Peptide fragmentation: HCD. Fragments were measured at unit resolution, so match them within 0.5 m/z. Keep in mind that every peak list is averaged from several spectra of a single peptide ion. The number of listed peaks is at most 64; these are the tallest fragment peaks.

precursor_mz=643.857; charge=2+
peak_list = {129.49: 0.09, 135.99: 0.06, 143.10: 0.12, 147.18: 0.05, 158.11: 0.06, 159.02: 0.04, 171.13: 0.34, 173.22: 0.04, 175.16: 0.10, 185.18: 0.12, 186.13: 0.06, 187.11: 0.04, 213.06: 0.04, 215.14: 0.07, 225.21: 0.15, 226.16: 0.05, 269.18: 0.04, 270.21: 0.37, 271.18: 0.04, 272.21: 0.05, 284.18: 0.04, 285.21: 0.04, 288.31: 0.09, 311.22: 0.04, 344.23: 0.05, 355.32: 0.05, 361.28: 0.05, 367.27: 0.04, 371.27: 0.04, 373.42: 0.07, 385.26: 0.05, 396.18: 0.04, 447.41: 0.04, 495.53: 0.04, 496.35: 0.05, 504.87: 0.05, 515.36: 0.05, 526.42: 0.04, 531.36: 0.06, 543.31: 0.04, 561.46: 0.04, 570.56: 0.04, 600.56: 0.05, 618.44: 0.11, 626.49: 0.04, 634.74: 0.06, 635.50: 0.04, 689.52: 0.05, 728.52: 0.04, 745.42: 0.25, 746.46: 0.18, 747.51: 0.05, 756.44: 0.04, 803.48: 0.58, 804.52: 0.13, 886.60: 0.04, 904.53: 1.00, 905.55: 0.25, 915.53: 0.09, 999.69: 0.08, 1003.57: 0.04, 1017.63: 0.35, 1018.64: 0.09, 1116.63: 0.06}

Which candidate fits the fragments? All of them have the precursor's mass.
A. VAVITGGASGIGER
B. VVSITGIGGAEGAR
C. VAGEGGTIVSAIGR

A, VAVITGGASGIGER.

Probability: 99%
Peak assignments:
* 904.53 = y10
* 803.48 = y9
* 270.21 = b3
* 1017.63 = y11
* 171.13 = b2
* 905.55 = y10 isotope
* 746.46 = y8
* 804.52 = y9 isotope
* 143.10 = a2
* 618.44 = y6
* 175.16 = y1
* 1018.64 = y11 isotope
* 531.36 = y5
* 1116.63 = y12
* 158.11 = y1-17
* 355.32 = a4
* 361.28 = y3
* 689.52 = y7
* 344.23 = y3-17
* 747.51 = y8 isotope
* 756.44 = b9
* 886.60 = y10-18